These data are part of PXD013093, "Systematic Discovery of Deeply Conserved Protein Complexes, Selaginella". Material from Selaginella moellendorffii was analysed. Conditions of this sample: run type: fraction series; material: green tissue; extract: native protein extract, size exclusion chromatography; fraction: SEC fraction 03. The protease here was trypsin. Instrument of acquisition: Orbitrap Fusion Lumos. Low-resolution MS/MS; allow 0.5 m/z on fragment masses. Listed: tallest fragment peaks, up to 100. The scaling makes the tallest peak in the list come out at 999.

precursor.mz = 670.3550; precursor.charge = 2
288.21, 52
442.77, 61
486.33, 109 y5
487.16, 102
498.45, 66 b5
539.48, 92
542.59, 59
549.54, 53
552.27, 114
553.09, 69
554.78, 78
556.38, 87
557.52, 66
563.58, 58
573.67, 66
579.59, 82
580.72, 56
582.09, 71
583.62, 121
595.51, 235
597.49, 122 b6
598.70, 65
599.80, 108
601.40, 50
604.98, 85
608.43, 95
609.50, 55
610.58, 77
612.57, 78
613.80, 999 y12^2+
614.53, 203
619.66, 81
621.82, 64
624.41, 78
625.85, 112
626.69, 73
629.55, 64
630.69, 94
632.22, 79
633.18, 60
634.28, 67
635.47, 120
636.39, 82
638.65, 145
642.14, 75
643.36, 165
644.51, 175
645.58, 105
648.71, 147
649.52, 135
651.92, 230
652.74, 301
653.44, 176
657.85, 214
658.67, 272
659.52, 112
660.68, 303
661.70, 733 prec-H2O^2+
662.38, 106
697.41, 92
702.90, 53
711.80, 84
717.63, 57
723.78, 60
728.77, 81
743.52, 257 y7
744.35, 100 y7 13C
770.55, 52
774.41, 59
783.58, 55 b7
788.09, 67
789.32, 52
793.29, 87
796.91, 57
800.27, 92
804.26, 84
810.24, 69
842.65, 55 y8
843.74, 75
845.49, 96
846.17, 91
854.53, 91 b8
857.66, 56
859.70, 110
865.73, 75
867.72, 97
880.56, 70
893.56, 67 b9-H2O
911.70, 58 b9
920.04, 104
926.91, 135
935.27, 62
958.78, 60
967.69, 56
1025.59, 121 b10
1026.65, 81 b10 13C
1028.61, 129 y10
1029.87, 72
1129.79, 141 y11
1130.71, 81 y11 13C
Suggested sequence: IPTGEVWAGNPAK, 99%
PTMs: none
Formula: C61H94N16O18
Precursor error: +1.7 ppm
Matched intensity: 29%
Bond coverage: 9 of 12
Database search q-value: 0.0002
Residues whose order the peaks leave open: G4-E5, P11-K13